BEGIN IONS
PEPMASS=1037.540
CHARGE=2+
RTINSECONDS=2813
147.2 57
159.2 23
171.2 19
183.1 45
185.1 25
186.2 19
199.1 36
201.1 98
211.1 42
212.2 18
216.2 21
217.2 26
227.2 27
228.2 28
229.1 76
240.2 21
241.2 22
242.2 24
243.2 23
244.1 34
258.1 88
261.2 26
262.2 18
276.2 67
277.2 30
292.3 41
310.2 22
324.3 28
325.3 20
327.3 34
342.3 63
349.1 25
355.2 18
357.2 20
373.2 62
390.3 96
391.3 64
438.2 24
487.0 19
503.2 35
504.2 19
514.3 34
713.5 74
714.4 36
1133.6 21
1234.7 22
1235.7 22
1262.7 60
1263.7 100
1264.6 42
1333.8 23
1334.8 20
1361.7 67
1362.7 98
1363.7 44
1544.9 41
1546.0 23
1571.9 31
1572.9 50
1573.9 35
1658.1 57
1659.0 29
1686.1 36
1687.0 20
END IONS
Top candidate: DILYEIDRDEVPLINEK
Confidence: very high
Modified residues: none; Elemental formula: C92H148N22O32; Theoretical neutral mass: 2073.0630 Da; Matched intensity: 35%; Bonds covered: 9 of 16; From protein: Laminin subunit alpha (LOC412663, A0A7M7MR84); Protein positions: 1027-1043; Measured neutral mass: 2073.065 Da; Order not shown by the fragments: D1-I2, Y4-D9, P12-L13
Peak identities: 201.1 [a2], 390.3 [y3], 229.1 [b2], 713.5 [y6], 276.2 [y2], 1361.7 [b11], 342.3 [b3], 1262.7 [b10], 147.2 [y1], 211.1 [b2-H2O], 714.4 [y6 iso1], 503.2 [y4], 1571.9 [b13], 324.3 [b3-H2O], 1333.8 [a11], 1133.6 [b9]

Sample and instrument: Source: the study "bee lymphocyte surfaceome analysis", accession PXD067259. The sample analysed here came from Apis mellifera. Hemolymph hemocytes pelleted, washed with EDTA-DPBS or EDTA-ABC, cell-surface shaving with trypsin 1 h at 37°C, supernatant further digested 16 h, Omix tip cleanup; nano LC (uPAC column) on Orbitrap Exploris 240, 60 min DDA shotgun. Recorded for this sample: material: hemocytes; extract: cell-surface tryptic shaving peptides. Enzyme: trypsin. Note that the data were acquired on Orbitrap Exploris 240 with HCD fragmentation. Low-resolution MS/MS; allow 0.5 m/z on fragment masses.